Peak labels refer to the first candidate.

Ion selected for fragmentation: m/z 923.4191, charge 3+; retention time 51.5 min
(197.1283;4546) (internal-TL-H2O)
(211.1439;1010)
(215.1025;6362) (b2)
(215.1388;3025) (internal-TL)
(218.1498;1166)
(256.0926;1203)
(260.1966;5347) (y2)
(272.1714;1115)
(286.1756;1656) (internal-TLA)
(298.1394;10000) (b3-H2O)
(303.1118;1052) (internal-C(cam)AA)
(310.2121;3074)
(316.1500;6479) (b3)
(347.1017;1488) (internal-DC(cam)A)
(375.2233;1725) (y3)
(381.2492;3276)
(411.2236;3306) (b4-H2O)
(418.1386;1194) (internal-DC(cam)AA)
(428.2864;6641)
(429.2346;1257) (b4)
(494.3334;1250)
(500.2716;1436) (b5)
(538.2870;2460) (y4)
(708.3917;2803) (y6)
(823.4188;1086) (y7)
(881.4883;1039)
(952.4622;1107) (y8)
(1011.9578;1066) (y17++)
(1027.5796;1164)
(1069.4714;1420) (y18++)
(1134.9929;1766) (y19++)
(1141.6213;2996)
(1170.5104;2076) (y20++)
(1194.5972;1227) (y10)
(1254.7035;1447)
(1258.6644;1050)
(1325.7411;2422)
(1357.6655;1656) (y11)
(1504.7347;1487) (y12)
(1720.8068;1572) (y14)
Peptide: DVTLAMDC(cam)AASEFYNKEDGIYDLK (prob. 0.99)
Mods: carbamidomethylation on C8; Error: -0.1 ppm; Matched intensity: 70%; Organism: Aliivibrio salmonicida; Stretches of unproven order: D1-V2, C8-A10, S11-E12, N15-K16, G19-I20, L23-K24
Apparently also in the isolation window: IVPVIAINSAEQALPLAK [z=2] - 218.1498 = y2, 310.2121 = b3, 428.2864 = y4, 1027.5796 = y10, 1141.6213 = y11, 1254.7035 = y12, 1325.7411 = y13

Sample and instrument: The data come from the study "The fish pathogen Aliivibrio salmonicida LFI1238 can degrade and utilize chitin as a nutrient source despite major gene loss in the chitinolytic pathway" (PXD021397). The sample analysed here came from Aliivibrio salmonicida LFI1238. Conditions of this sample: strain: LFI1238; medium: minimal medium with 1% beta-chitin as sole carbon source; time: mid-exponential phase. Digest: trypsin. For these measurements the instrument was Q Exactive and fragmentation was done by HCD.